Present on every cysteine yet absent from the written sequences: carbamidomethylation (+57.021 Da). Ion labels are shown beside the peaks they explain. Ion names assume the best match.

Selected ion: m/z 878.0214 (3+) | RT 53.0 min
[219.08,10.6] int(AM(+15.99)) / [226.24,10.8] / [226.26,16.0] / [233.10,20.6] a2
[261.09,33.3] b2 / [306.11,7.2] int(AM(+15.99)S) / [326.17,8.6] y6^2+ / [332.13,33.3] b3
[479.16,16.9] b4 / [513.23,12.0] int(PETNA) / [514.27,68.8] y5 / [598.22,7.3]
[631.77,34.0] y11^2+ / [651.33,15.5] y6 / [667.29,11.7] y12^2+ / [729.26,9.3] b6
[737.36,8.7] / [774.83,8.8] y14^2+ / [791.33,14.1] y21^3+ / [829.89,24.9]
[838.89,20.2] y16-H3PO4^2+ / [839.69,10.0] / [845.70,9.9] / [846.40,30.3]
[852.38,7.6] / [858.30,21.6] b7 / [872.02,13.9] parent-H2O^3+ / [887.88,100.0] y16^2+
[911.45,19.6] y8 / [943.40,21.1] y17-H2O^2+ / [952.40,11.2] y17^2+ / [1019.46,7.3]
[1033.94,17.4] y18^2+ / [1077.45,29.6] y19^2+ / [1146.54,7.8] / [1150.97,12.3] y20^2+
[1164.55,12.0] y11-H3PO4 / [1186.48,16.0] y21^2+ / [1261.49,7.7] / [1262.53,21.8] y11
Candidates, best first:
  MEAM(+15.99)SYEPETNAPSS(+79.97)PYHPAGNR (85%)
  MEAM(+15.99)SYEPETNAPS(+79.97)SPYHPAGNR (10%)
Chemical formula: C107H159N30O42PS2
Monoisotopic mass: 2631.0407 Da
Intensity explained: 81%
Precursor neutral mass: 2631.042 Da
Order not shown by the fragments: M1-E2, P8-E9, T10-N11, P13-S15, P16-Y17, P19-R23

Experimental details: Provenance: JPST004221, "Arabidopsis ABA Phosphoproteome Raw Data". Origin (species): Arabidopsis thaliana. Sample conditions: strain: Col-0; genotype: wild type; material: root; treatment: abscisic acid (ABA); dose: 50 µM; time: 0 min; extract: phosphopeptide enrichment (HAMMOC). Enzyme used for proteolysis: trypsin. MS2 spectra: HCD, acquired on Q Exactive.